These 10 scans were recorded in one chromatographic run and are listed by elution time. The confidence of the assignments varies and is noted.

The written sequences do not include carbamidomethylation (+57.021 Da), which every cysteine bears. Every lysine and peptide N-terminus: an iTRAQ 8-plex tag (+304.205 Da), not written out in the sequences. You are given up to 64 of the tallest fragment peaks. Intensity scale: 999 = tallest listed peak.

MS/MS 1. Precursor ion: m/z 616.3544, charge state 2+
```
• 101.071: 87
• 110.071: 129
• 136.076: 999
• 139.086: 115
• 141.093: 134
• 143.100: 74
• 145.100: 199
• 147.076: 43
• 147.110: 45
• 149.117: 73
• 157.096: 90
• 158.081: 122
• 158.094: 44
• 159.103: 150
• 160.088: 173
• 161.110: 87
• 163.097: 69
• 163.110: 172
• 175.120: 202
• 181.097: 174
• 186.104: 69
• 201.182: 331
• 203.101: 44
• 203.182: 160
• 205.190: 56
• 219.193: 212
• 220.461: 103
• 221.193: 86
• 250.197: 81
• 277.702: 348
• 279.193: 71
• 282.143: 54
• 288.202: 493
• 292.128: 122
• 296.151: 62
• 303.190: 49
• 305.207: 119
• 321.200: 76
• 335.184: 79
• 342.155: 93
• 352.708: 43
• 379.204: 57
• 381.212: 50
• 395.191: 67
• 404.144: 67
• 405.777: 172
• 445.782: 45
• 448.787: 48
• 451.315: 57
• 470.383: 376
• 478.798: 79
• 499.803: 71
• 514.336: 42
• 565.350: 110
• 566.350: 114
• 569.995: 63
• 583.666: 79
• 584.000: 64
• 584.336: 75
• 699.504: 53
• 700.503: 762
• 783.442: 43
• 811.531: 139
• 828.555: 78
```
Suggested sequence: not identified

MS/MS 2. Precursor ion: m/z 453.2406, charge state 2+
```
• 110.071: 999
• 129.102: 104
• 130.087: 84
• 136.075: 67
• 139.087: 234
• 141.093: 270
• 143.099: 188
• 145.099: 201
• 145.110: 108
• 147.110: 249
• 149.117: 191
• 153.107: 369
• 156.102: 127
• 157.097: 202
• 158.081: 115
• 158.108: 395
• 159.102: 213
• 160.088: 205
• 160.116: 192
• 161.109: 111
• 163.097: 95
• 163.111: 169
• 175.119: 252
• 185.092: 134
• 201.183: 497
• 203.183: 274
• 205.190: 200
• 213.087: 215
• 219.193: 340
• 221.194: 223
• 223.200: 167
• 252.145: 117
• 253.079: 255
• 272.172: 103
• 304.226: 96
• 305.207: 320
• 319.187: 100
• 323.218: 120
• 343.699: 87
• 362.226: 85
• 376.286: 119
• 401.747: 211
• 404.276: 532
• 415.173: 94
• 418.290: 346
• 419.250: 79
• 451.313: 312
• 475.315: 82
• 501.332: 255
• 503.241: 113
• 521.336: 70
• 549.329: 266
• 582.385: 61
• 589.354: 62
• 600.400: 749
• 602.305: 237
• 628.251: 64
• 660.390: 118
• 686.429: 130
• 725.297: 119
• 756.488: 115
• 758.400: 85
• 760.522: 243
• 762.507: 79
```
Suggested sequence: no peptide assigned

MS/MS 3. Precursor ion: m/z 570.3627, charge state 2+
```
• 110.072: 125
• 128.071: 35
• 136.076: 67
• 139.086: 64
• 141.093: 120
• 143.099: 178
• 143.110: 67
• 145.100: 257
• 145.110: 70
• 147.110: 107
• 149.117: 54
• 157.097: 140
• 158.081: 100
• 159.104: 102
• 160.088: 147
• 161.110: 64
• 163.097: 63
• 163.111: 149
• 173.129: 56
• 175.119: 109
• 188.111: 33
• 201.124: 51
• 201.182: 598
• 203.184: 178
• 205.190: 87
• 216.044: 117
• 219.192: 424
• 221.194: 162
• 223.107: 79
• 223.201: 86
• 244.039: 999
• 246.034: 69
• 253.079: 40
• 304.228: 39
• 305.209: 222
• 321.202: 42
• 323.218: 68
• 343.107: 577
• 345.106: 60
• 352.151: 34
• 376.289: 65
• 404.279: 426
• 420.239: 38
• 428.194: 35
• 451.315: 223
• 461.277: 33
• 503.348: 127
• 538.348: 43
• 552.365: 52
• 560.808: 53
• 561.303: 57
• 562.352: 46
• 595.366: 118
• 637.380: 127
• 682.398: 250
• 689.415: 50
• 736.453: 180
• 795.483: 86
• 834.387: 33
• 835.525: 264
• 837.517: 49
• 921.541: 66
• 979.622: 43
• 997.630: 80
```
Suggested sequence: no confident match

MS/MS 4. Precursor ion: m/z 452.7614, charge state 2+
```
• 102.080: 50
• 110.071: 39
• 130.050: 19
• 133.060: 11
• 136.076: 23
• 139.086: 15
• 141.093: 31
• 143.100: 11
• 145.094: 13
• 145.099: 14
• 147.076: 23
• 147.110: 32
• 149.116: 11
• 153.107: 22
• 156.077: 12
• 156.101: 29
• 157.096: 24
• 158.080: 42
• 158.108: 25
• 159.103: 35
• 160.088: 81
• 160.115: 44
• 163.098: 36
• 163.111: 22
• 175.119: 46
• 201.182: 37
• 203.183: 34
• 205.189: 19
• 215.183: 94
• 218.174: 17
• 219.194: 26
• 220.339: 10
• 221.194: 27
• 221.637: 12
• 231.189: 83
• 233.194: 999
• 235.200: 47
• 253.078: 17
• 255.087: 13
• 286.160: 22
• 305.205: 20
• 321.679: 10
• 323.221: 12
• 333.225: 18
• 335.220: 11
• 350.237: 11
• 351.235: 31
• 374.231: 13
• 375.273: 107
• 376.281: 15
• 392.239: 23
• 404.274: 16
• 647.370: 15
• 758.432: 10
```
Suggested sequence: unassigned

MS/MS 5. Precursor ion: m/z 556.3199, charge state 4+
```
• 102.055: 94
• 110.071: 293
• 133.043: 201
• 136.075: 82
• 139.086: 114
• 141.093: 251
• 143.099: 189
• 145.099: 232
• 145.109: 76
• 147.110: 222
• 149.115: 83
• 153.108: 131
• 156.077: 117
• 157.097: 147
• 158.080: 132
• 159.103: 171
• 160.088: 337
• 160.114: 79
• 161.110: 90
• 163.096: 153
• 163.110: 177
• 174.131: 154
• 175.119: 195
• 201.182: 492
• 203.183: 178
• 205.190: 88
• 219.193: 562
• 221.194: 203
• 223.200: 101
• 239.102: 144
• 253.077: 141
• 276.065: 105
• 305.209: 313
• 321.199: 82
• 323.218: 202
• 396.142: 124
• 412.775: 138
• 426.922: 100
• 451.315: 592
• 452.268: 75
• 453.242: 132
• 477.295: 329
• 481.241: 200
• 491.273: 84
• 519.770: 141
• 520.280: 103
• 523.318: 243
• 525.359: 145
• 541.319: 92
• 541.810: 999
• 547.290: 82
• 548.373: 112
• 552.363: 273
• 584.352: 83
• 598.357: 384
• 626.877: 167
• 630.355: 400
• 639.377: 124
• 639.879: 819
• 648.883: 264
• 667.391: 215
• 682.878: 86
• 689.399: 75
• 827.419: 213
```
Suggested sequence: SKEELTVCDTK
Match probability: 0.98
Close rivals: nothing close
Calculated monoisotopic mass: 2221.2392 Da | Explained intensity: 37% | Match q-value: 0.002 | Species: Penaeus vannamei
Matched peaks: Imm-E 102.055, Imm-C(cam) 133.043, whole tag 305.209, b2^2+ 412.775, y1 451.315, b3^2+ 477.295, b4^2+ 541.810, y2 552.363, b5^2+ 598.357, b6-H2O^2+ 639.879, b6^2+ 648.883, y3 667.391, y4 827.419

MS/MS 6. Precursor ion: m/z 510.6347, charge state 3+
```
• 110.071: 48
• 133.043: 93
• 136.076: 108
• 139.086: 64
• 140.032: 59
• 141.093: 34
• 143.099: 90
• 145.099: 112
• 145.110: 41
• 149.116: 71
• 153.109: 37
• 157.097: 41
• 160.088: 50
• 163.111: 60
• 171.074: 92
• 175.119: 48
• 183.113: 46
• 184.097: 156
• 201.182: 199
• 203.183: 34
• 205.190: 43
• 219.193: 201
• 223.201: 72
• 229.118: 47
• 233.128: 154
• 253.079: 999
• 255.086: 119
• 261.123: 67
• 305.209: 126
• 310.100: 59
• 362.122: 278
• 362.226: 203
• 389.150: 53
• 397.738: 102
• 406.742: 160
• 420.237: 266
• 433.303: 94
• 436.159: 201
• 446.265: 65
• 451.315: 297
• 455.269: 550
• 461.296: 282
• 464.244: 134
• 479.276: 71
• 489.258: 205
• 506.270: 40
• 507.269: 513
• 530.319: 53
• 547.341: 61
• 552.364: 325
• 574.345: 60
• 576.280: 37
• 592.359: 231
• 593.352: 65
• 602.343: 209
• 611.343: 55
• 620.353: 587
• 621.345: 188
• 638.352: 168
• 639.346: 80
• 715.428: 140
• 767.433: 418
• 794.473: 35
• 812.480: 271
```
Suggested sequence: not identified

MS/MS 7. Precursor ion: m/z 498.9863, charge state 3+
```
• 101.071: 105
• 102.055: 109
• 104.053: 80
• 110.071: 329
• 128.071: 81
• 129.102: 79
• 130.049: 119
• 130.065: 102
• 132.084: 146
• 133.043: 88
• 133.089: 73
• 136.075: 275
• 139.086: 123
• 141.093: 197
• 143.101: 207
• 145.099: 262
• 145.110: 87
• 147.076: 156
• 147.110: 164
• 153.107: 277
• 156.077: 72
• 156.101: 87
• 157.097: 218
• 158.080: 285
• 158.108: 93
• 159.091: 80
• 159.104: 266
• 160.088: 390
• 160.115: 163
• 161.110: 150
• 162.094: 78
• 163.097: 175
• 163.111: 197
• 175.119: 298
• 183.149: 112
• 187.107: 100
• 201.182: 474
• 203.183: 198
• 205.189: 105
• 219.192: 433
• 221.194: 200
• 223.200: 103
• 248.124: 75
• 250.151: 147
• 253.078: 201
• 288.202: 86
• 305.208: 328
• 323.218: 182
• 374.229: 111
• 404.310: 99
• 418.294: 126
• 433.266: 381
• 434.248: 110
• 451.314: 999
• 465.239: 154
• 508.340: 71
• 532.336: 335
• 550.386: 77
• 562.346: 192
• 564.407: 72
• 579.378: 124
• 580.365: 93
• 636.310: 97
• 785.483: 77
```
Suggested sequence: QVIGTLQK
Match probability: 0.50
Close rivals: nothing close
Matched peaks: Imm-Q 101.071, b1 433.266, y1 451.314, b2 532.336, y2-NH3 562.346, y2 579.378, b5-H2O 785.483

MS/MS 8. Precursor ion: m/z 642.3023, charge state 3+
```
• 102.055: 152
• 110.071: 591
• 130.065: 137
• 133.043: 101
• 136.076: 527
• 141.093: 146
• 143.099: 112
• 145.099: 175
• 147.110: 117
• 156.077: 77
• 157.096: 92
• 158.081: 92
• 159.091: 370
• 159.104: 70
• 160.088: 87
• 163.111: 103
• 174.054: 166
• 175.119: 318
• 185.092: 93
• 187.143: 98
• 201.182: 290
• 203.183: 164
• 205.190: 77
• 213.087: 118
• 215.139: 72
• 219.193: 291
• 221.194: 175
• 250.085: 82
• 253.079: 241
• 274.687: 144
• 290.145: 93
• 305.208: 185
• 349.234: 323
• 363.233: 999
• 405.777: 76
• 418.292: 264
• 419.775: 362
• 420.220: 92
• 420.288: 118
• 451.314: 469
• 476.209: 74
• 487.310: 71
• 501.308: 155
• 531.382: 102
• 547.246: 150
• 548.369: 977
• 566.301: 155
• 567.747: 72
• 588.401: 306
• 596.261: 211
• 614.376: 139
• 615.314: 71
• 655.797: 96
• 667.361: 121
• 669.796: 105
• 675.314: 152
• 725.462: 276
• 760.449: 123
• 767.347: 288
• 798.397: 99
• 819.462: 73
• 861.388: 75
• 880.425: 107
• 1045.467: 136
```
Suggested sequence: unidentified

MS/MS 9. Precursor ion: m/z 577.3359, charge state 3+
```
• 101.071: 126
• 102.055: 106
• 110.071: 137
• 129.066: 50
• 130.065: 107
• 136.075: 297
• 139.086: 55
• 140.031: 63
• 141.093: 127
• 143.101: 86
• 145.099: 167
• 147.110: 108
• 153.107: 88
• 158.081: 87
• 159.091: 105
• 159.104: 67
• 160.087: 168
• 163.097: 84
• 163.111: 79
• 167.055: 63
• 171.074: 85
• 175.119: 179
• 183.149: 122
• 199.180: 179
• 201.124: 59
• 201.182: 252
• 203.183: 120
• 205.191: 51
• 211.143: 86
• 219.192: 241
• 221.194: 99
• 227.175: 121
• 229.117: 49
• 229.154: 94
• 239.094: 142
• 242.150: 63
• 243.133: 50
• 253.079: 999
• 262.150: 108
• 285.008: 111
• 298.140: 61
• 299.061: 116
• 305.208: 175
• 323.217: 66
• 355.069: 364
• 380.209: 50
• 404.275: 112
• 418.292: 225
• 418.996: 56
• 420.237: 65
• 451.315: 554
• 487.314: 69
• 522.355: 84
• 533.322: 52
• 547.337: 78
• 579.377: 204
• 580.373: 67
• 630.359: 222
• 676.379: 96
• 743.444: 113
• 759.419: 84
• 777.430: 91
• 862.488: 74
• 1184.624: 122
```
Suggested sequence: LEETPLLGSPTLR
Match probability: 0.90
Close rivals: nothing close
Calculated monoisotopic mass: 1728.9929 Da | Explained intensity: 14% | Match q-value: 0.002 | Species: Penaeus vannamei
Matched peaks: Imm-E 102.055, y1 175.119, b1 418.292, b2 547.337, y6 630.359, b3 676.379, y7 743.444, b4-H2O 759.419, b4 777.430

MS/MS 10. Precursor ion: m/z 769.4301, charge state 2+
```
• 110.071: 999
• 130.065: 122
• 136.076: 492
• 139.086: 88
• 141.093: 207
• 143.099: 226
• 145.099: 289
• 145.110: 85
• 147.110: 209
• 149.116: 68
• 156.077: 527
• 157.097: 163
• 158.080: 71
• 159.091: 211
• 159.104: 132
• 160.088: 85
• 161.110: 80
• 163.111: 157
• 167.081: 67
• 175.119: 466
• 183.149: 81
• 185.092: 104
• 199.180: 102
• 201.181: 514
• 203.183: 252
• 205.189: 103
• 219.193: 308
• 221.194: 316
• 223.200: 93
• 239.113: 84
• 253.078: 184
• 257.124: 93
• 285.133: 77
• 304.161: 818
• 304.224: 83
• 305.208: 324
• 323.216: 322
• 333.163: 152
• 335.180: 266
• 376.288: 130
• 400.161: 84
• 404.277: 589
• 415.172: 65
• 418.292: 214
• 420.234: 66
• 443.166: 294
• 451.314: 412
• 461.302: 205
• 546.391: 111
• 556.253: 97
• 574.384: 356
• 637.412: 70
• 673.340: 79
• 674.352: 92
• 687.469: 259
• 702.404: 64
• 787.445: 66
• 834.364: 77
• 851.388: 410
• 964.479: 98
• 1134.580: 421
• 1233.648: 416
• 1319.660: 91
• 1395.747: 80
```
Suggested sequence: VGLIPFTSDER
Match probability: 0.80
Close rivals: nothing close
Matched peaks: y1 175.119, y2 304.161, a1 376.288, b1 404.277, b2 461.302, a3 546.391, b3 574.384, b4 687.469, y7-NH3 834.364, y7 851.388, y8 964.479, y10 1134.580

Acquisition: Sample species: Penaeus vannamei. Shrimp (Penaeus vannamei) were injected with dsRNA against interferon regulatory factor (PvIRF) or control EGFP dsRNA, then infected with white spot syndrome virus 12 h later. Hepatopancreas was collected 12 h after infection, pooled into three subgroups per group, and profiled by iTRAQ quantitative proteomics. The sample: material: hepatopancreas; treatment: white spot syndrome virus infection; time: 12 h post infection. The sample was digested using trypsin. Acquired on Q Exactive HF.